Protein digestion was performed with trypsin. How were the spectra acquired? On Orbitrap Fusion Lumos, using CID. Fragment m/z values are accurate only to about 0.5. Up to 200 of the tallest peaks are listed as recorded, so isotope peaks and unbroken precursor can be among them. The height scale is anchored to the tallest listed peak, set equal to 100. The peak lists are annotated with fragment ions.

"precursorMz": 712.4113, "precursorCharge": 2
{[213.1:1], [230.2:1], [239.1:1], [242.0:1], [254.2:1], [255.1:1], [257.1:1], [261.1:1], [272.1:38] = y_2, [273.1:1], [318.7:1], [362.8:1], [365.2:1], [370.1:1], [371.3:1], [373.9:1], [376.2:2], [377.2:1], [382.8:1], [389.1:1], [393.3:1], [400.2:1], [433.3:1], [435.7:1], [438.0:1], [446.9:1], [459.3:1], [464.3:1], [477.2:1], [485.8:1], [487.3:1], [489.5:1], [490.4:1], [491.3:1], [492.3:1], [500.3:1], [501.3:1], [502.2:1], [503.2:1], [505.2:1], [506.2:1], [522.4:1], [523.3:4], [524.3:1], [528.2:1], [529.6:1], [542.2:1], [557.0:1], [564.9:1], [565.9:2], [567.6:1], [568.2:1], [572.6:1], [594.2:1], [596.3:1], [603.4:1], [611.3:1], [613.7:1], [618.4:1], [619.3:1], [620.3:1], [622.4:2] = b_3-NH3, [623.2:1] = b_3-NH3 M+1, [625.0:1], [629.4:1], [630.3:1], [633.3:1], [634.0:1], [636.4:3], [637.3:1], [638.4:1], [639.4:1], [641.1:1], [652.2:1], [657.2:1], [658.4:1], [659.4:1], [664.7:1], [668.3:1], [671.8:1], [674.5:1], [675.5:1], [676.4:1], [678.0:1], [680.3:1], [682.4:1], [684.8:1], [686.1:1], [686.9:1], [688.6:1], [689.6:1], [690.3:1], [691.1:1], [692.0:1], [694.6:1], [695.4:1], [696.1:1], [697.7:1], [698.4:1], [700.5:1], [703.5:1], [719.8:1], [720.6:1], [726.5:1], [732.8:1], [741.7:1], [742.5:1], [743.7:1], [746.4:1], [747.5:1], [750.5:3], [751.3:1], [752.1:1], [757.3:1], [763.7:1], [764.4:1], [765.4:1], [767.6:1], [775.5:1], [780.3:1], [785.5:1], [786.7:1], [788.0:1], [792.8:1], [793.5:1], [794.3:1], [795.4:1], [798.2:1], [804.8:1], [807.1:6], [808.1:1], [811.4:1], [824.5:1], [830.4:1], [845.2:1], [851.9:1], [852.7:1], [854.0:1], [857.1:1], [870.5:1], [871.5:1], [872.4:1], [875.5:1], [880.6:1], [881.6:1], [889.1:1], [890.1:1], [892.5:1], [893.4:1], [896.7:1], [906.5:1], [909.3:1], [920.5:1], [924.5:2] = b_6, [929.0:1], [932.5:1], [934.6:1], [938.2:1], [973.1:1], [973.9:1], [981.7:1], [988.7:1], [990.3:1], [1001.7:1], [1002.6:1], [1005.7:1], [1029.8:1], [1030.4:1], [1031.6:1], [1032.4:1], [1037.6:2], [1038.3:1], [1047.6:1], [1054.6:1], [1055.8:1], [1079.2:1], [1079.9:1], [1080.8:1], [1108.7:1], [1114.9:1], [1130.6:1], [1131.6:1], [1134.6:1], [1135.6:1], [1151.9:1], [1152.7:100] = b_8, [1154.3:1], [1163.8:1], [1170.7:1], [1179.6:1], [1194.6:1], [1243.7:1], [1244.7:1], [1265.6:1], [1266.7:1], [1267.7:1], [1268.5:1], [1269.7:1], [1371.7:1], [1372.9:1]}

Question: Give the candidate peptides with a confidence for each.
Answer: [+229.1629]-YVFATLLDPR 99%